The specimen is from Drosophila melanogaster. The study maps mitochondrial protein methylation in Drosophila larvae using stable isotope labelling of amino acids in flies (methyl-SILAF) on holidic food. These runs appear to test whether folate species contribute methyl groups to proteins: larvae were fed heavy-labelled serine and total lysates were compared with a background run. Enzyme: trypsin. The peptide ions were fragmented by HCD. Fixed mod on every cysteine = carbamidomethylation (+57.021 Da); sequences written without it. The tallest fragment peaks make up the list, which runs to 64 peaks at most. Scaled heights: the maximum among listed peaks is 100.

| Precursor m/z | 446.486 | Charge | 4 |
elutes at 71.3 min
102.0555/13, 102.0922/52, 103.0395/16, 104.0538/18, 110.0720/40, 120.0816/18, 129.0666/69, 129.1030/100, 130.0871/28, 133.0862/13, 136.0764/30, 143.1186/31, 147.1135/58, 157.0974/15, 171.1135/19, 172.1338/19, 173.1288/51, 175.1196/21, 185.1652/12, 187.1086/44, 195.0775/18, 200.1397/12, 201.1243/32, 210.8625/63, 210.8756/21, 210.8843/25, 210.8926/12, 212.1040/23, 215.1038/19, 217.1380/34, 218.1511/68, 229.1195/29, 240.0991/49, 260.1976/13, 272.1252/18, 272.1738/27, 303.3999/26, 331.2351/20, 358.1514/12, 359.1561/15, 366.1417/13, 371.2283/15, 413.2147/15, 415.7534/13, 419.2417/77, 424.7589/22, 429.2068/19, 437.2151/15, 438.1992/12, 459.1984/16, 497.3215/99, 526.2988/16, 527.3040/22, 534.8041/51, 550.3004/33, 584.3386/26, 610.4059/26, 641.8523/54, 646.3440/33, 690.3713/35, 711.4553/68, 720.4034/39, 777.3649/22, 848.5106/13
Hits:
1. EQSGVDVGYHTIPKPR (very high)
Molecular formula: C78H123N23O25
Monoisotopic mass: 1781.9060 Da
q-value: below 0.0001
Order taken from the database: E1-V5, G8-Y9, P13-K14
Assignments:
102.0555,a1
110.0720,imm H
136.0764,imm Y
175.1196,y1
240.0991,b2-H2O
272.1252,GVD internal
272.1738,y2
358.1514,GYH internal
359.1561,SGVD internal
415.7534,y7-H2O++
424.7589,y7++
459.1984,GYHT internal
497.3215,y4
534.8041,y9++
584.3386,y10++
610.4059,y5
641.8523,y11++
711.4553,y6
848.5106,y7